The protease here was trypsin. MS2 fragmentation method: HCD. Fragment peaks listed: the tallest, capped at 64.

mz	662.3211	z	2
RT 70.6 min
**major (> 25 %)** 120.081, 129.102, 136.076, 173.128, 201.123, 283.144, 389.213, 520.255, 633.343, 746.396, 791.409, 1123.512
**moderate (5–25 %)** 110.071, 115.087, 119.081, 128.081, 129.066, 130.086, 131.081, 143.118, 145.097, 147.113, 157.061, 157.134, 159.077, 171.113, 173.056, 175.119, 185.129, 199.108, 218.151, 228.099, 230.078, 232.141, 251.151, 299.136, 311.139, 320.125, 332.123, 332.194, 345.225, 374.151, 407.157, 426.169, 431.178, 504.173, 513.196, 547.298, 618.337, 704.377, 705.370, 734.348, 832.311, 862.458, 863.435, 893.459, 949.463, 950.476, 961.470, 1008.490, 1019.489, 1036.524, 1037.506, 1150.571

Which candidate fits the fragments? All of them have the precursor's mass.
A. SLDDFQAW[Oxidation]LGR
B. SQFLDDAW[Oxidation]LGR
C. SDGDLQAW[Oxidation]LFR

SLDDFQAW[Oxidation]LGR (A).

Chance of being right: 90%
Annotation: 173.128 a2 | 120.081 imm(F) | 1123.512 y9 | 201.123 b2 | 746.396 y6 | 618.337 y5 | 1008.490 y8 | 893.459 y7 | 547.298 y4 | 175.119 y1 | 232.141 y2 | 431.178 b4 | 345.225 y3